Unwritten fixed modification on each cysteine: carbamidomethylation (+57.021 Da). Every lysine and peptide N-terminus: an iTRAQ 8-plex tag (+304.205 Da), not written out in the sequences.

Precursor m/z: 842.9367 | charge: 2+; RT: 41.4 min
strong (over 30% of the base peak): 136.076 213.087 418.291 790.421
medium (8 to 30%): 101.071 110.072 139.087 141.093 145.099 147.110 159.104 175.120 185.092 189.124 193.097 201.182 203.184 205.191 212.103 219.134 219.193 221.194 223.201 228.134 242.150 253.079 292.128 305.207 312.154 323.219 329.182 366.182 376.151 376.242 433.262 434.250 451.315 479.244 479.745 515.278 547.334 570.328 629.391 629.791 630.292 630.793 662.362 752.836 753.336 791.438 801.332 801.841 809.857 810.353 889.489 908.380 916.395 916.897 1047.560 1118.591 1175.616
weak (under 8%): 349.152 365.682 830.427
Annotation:
101.071: imm. Q
136.076: imm. Y
219.134: y2+
292.128: AGY internal
329.182: y3-H2O+
349.152: GYQ internal
434.250: b1+
547.334: b2+
662.362: b3+
790.421: b4+
889.489: b5+
1047.560: b7+
1118.591: b8+
1175.616: b9+
Proposed sequence: ELDQVTGAGYQTV (99%)
PTMs: only the fixed ones | Calculated mass: 1683.8622 Da | Precursor mass error: -2.0 ppm | Explained intensity: 30% | Bond coverage: 9 of 12 | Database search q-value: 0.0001 | Protein match: beta-N-acetylhexosaminidase (C7M84_017251, A0A423SKW6) | Residues: 403-415 | Termini: one end was not made by the enzyme | Residues the ladder does not order: T6-G7, Y10-Q11, T12-V13

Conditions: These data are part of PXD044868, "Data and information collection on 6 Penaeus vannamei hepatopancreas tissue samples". The sample was obtained from Penaeus vannamei. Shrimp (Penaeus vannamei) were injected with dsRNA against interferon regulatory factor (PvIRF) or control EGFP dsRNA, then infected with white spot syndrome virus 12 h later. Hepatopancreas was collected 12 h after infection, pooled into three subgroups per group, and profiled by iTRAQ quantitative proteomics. Conditions of this sample: material: hepatopancreas; treatment: white spot syndrome virus infection; time: 12 h post infection. The proteins underwent trypsin digestion. Measurements were performed with Q Exactive HF as the instrument.